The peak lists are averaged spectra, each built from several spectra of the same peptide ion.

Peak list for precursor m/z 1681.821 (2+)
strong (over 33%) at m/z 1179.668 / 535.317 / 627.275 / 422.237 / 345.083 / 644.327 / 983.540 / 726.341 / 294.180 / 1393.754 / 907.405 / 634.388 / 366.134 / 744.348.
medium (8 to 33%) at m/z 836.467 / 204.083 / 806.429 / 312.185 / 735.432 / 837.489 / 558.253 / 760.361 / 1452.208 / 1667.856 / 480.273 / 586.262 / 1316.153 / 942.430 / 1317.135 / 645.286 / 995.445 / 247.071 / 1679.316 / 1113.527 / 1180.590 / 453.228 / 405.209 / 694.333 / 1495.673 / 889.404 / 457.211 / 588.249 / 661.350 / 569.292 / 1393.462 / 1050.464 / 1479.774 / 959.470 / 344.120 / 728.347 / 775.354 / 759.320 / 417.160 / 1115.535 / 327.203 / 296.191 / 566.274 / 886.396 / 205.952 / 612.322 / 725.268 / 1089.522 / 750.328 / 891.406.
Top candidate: DMPLTSVYSDGSLQ[Deamidated]TVSTDGQPVFTTVLQFK, very high
Calculated monoisotopic mass: 3361.6276 Da | Intensity explained: 51% | Backbone bonds with an ion: 18 of 30
Interpreted peaks: 247.071 (b2) | 294.180 (y2) | 312.185 (PLT internal) | 344.120 (b3) | 405.209 (y3-NH3) | 422.237 (y3) | 457.211 (b4) | 535.317 (y4) | 558.253 (b5) | 627.275 (b6-H2O) | 634.388 (y5) | 645.286 (b6) | 661.350 (PLTSVY internal) | 726.341 (b7-H2O) | 735.432 (y6) | 744.348 (b7) | 836.467 (y7) | 889.404 (b8-H2O) | 907.405 (b8) | 983.540 (y8) | 1179.668 (y10) | 1479.774 (y13) | 1495.673 (b14) | 1667.856 (y15)

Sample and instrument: The sample comes from Zea mays. Ions fragmented via CID.